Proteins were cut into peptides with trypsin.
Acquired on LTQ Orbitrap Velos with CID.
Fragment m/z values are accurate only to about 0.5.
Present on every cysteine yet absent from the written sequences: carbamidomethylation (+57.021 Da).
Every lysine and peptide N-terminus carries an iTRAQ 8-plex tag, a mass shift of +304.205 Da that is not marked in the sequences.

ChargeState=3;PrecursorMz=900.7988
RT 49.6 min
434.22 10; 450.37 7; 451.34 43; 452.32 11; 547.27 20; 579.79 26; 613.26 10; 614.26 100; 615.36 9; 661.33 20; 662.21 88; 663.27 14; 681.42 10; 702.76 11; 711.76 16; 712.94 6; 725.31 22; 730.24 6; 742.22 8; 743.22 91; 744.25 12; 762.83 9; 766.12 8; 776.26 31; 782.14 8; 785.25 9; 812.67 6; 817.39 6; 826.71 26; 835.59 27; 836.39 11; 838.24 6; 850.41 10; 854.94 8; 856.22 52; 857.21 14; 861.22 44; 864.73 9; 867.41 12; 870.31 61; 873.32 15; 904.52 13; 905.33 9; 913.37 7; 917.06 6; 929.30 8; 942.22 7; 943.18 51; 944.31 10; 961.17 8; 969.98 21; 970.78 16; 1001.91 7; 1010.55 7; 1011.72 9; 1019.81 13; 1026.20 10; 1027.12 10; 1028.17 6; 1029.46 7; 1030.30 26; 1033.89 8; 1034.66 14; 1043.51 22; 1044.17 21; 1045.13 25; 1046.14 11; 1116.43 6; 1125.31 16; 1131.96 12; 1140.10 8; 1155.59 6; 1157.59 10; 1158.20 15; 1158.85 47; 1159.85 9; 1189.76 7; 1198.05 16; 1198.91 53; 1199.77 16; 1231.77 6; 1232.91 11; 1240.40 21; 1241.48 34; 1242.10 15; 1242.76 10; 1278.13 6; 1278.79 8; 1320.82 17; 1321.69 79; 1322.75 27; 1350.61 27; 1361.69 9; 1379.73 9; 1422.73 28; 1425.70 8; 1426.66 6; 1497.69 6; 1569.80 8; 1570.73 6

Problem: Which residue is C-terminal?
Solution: K (lysine).

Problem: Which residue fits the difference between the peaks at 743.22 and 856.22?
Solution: Gap 113.00: leucine or isoleucine (L/I), residue mass 113.08.

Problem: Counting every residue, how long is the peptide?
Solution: 18 residues in total.

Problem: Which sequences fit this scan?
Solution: EIDPGTQLYTM[+15.9949]TSSLEYK
Confidence in the match: 99%

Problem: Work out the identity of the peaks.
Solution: 614.26 (y2); 743.22 (y3); 662.21 (b3); 1321.69 (b9); 870.31 (b13-H2O^2+); 856.22 (y4); 943.18 (y13^2+ or y5); 451.34 (y1); 776.26 (b11-H2O^2+); 1422.73 (b10); 1322.75 (b9 13C); 1030.30 (y6); 725.31 (y3-H2O); 1044.17 (b16^2+); 547.27 (b2); 661.33 (b9^2+); 711.76 (b10^2+); 663.27 (b3 13C); 857.21 (y4 13C); 1019.81 (y15^2+); 744.25 (y3 13C); 452.32 (y1 13C); 702.76 (b10-H2O^2+); 434.22 (b1 or y1-NH3); 615.36 (y2 13C); 1379.73 (y9); 785.25 (b11^2+); 1569.80 (b11); 838.24 (y4-H2O); 1570.73 (b11 13C); 1116.43 (b17-H2O^2+)

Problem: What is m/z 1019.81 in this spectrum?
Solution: For m/z 1019.81, the assignment is y15^2+: the last 15 residues (PGTQLYTMTSSLEYK), charge 2+.

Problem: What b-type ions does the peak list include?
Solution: b2, b3, b9, b10, b11 and b16.

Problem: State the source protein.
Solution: CD166 antigen (Alcam, O35112, Rattus norvegicus), residues 191 to 208.

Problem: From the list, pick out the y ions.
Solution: y1, y2, y3, y4, y6, y9 and y15.